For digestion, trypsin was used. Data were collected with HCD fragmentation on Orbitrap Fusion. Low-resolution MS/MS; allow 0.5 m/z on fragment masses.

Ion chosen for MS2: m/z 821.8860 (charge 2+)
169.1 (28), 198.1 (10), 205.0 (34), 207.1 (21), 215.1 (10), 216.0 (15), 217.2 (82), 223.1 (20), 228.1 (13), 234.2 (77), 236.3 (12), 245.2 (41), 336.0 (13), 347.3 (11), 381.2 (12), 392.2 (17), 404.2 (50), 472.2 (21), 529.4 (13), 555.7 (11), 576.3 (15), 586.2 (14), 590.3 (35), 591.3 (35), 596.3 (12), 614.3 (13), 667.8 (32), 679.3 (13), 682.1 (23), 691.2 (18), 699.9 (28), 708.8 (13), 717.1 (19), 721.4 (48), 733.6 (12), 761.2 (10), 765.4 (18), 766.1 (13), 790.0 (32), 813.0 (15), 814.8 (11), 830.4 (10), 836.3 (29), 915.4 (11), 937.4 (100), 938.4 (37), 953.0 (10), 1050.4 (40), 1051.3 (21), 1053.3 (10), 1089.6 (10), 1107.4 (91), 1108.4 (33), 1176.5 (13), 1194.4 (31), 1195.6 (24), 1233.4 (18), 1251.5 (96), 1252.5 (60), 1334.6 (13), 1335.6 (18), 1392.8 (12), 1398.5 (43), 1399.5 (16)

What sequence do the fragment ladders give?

The precursor at m/z 821.8860, charge 2+, has a neutral mass of 1641.757 Da.

y fragments, read from the C-terminus, starting with one water and one proton (19.018):
y2 234.2: +215.2 = a gap that could be K/Q + S, or N + T
y3 347.3: +113.1 = L/I
y4 404.2: +56.9 = G
y5 590.3: +186.1 = W
y6 721.4: +131.1 = M
y7 836.3: +114.9 = D
y8 937.4: +101.1 = T
y9 1050.4: +113.0 = L/I
y10 1107.4: +57.0 = G
y11 1194.4: +87.0 = S
y12 1251.5: +57.1 = G
y13 1398.5: +147.0 = perhaps F, or M(+15.99)
Gap between the last y ion and the whole peptide (MH+): 244.3 = a gap that could be D + E, or F + P, or L/I + M, or M(+15.99) + P

b series from the N-terminal end, starting value H+ (1.007):
b2 245.2: +244.2 = a gap that could be D + E, or F + P, or L/I + M, or M(+15.99) + P
b3 392.2: +147.0 = perhaps F, or M(+15.99)
b? 1053.3: +661.1 = a gap, not read here

That gives [244.2][147.0]GSGLTDMWGL[215.2]; these steps do not settle the rest. L = Leu or Ile.

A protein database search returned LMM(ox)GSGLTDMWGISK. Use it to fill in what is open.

The gap of 244.2 is LM, calculated 244.125.
The gap of 147.0 is M(ox), calculated 147.035.
The gap of 215.2 is SK, calculated 215.127.
Peptide mass: 1641.756 Da (calculated).

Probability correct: 99%
Interpreted peaks: 937.4 = y8; 1251.5 = y12; 1107.4 = y10; 217.2 = a2; 234.2 = y2; 1252.5 = y12 iso1; 404.2 = y4; 721.4 = y6; 1398.5 = y13; 245.2 = b2; 1050.4 = y9; 938.4 = y8 iso1; 590.3 = y5; 1108.4 = y10 iso1; 1194.4 = y11; 836.3 = y7; 699.9 = y13++; 1195.6 = y11 iso1; 1051.3 = y9 iso1; 765.4 = y14++; 392.2 = b3; 1399.5 = y13 iso1; 813.0 = p-H2O++; 216.0 = y2-H2O; 1176.5 = y11-H2O; 347.3 = y3; 1089.6 = y10-H2O; 1053.3 = b10